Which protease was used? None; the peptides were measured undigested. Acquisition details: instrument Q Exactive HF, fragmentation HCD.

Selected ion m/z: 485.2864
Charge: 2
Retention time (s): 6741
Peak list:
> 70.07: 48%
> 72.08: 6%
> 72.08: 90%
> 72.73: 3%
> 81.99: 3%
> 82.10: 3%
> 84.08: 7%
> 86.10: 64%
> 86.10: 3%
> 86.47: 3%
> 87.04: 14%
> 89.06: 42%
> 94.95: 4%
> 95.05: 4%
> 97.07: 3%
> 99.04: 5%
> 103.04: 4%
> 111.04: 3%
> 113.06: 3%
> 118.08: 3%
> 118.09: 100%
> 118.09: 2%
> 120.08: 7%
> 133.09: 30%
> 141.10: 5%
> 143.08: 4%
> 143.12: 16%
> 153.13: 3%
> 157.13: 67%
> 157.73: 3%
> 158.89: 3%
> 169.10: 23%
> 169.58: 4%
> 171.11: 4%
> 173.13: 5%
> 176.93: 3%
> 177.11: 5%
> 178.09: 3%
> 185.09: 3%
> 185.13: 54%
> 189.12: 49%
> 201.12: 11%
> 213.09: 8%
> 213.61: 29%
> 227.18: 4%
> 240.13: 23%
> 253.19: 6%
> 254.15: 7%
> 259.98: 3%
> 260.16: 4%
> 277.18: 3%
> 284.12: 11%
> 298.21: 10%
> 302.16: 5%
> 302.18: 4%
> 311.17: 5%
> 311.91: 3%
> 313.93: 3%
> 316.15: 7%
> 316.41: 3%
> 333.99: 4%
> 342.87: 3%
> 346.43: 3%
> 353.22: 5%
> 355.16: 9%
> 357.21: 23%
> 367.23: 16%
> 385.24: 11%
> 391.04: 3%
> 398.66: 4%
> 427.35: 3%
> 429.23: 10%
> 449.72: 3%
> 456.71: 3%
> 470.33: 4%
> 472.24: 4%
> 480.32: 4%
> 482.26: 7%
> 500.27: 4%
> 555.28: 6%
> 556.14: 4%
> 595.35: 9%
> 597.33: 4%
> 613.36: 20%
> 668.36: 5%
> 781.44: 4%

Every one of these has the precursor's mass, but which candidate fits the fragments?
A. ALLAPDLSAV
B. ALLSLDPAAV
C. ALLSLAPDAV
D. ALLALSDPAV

B, namely ALLSLDPAAV.

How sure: near certain, 99%
Fragment annotation: {"imm P": 70.07, "imm V": 72.08, "imm L/I": 86.10, "y1+": 118.09, "int PA-CO": 141.10, "int AA": 143.08, "a2+": 157.13, "int PA": 169.10, "y2-H2O+": 171.11, "int LS-CO": 173.13, "int DP-CO": 185.09, "b2+": 185.13, "y2+": 189.12, "int LS": 201.12, "int DP": 213.09, "int LL": 227.18, "int PAA": 240.13, "y3+": 260.16, "int DPA": 284.12, "b3+": 298.21, "int SLD": 316.15, "int DPAA": 355.16, "y4+": 357.21, "b4-H2O+": 367.23, "b4+": 385.24, "int LSLD": 429.23, "y5+": 472.24, "b5-H2O+": 480.32, "b6-H2O+": 595.35, "b6+": 613.36, "b8+": 781.44}